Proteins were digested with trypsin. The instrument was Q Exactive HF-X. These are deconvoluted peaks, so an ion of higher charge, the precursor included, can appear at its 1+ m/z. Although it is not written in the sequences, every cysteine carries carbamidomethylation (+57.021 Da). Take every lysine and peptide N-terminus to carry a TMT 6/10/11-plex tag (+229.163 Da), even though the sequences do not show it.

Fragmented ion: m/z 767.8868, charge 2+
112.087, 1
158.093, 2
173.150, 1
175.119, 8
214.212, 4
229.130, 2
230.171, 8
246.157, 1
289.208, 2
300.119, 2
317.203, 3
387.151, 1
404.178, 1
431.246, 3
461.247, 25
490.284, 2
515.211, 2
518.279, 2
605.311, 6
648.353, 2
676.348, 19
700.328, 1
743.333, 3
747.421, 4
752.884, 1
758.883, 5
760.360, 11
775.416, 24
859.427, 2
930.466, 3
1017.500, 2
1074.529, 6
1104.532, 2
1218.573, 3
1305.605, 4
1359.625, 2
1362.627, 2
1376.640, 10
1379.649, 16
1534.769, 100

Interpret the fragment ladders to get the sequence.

Precursor m/z 767.8868 at 2+ works out to 1533.759 Da neutral mass.

y series (read from the C-terminus; start 19.018, water plus a proton):
y1 175.119: +156.101 = R
y2 246.157: +71.038 = A
y4 461.247: +215.090 = tentatively N + T, or Q + S, order unknown
y 760.360: +299.113 = an unread stretch
y 859.427: +99.067 = V
y 930.466: +71.039 = A
y 1017.500: +87.034 = S
y 1104.532: +87.032 = S
y 1218.573: +114.041 = N
From the last y ion to the whole peptide (MH+): 316.19 = S with the terminal +229.16

b ions, from the N-terminus, starting at a proton (1.007):
b1 317.203: +316.196 = S with the terminal +229.16
b2 431.246: +114.043 = N
b3 518.279: +87.033 = S
b4 605.311: +87.032 = S
b5 676.348: +71.037 = A
b6 775.416: +99.068 = V
b 1074.529: +299.113 = an unread stretch

The steps fix SNSSAV[299.113 Da][215.090 Da]AR, where a mass stands for residues that they leave open.

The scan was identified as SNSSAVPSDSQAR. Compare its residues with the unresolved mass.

299.113: PSD, 299.112 by calculation
215.090: SQ, 215.091 by calculation
Whole peptide: calculated 1533.759 Da, measured 1533.759.

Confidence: 99%
Ion assignments: immonium R-NH3 (112.09); y1-NH3 (158.09); y1 (175.12); y2-NH3 (229.13); intact tag (230.17); y2 (246.16); a1 (289.21); int. PSD (300.12); b1 (317.20); int. PSDS (387.15); b2 (431.25); y4 (461.25); a3 (490.28); int. PSDSQ (515.21); b3 (518.28); b4 (605.31); a5 (648.35); b5 (676.35); y7-NH3 (743.33); a6 (747.42); precursor-H2O 2+ (758.88); y7 (760.36); b6 (775.42); y8 (859.43); y9 (930.47); y10 (1017.50); b9 (1074.53); y11 (1104.53); y12 (1218.57); precursor (1534.77)